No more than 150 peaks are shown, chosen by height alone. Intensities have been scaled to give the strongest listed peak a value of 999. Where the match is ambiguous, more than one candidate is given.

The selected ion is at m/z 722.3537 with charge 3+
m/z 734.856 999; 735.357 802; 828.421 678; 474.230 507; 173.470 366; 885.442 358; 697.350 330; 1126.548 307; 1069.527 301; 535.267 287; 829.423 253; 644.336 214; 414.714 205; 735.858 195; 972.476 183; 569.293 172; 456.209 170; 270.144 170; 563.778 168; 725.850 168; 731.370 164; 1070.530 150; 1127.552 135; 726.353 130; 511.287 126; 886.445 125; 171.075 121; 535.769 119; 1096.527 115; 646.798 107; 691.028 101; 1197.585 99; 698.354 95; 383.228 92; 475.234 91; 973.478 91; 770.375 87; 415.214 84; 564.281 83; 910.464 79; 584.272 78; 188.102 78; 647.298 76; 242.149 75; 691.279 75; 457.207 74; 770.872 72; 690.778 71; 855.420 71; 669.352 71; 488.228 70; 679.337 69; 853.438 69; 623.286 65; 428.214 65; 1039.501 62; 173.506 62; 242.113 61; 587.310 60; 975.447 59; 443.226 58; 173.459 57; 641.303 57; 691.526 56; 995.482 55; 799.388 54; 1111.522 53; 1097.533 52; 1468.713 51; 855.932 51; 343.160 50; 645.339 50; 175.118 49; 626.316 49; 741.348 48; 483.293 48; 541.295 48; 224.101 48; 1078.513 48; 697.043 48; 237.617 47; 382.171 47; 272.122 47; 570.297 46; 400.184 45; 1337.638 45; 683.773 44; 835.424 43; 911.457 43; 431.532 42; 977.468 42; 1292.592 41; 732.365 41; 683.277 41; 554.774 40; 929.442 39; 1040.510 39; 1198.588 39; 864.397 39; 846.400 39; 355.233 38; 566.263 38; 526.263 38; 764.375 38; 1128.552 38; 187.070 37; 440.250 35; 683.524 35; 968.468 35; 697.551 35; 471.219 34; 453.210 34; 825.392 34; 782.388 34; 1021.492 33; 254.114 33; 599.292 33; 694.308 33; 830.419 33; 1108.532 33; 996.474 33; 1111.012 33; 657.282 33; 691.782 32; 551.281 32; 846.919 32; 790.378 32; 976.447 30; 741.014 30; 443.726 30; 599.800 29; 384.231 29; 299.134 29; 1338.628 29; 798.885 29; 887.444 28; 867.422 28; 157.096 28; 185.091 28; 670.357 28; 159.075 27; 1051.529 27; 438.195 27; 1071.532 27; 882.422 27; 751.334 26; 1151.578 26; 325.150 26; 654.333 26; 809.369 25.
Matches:
  GEP[Oxidation]GVLGAP[Oxidation]GTAGPSGPSGLP[Oxidation]GER [70%]
Interpreted peaks: 157.10 (GV internal), 159.08 (a(2)), 171.08 (P[Oxidation]G internal), 175.12 (y(1)), 185.09 (AP[Oxidation] internal), 187.07 (b(2)), 237.62 (y(4)(2+)), 242.11 (GAP[Oxidation] internal), 242.15 (LGA internal), 270.14 (P[Oxidation]GV internal), 272.12 (a(3)), 299.13 (GAP[Oxidation]G internal), 343.16 (AP[Oxidation]GT internal), 383.23 (P[Oxidation]GVL internal), 384.23 (P[Oxidation]GVL internal M+1), 400.18 (P[Oxidation]GTAG internal), 414.71 (y(8)(2+)), 415.21 (y(8)(2+) M+1), 428.21 (a(5)), 438.20 (b(5)-H2O), 440.25 (P[Oxidation]GVLG internal), 443.23 (y(9)(2+)), 443.73 (y(9)(2+) M+1), 456.21 (b(5)), 457.21 (y(4)-NH3), 474.23 (y(4)), 475.23 (y(4) M+1), 511.29 (P[Oxidation]GVLGA internal), 526.26 (y(11)-H2O(2+)), 535.27 (y(11)(2+)), 535.77 (y(11)(2+) M+1), 541.30 (a(6)), 551.28 (b(6)-H2O), 554.77 (y(12)-H2O(2+)), 563.78 (y(12)(2+)), 564.28 (y(12)(2+) M+1), 569.29 (b(6)), 570.30 (b(6) M+1), 587.31 (y(5)), 599.29 (y(13)(2+)), 626.32 (b(7)), 641.30 (y(14)-NH3(2+)), 644.34 (y(6)), 645.34 (y(6) M+1), 669.35 (a(8)), 670.36 (a(8) M+1), 679.34 (b(8)-H2O), 697.35 (b(8)), 698.35 (b(8) M+1), 725.85 (y(16)-H2O(2+)), 726.35 (y(16)-H2O(2+) M+1), 731.37 (y(7)), 734.86 (y(16)(2+)), 735.36 (y(16)(2+) M+1), 735.86 (y(16)(2+) M+2), 770.38 (y(17)(2+)), 770.87 (y(17)(2+) M+1), 790.38 (y(18)-NH3(2+)), 798.89 (y(18)(2+)), 799.39 (y(18)(2+) M+1), 828.42 (y(8)), 829.42 (y(8) M+1), 830.42 (y(8) M+2), 846.92 (y(19)-NH3(2+)), 855.42 (y(19)(2+)), 867.42 (b(10)), 885.44 (y(9)), 886.45 (y(9) M+1), 887.44 (y(9) M+2), 968.47 (b(11)), 972.48 (y(10)), 973.48 (y(10) M+1), 1021.49 (b(12)-H2O), 1039.50 (b(12)), 1040.51 (b(12) M+1), 1069.53 (y(11)), 1070.53 (y(11) M+1), 1071.53 (y(11) M+2), 1078.51 (b(13)-H2O), 1096.53 (b(13)), 1097.53 (b(13) M+1), 1108.53 (y(12)-H2O), 1126.55 (y(12)), 1127.55 (y(12) M+1), 1128.55 (y(12) M+2), 1197.59 (y(13)), 1198.59 (y(13) M+1), 1337.64 (b(16)), 1468.71 (y(16))

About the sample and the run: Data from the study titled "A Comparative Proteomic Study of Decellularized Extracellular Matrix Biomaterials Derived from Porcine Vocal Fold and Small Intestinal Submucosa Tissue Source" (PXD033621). Taxonomy: Sus scrofa. Recorded for this sample: material: small intestinal submucosa; treatment: decellularized (commercial). Protein digestion was performed with trypsin. Analysis was carried out on Orbitrap Fusion.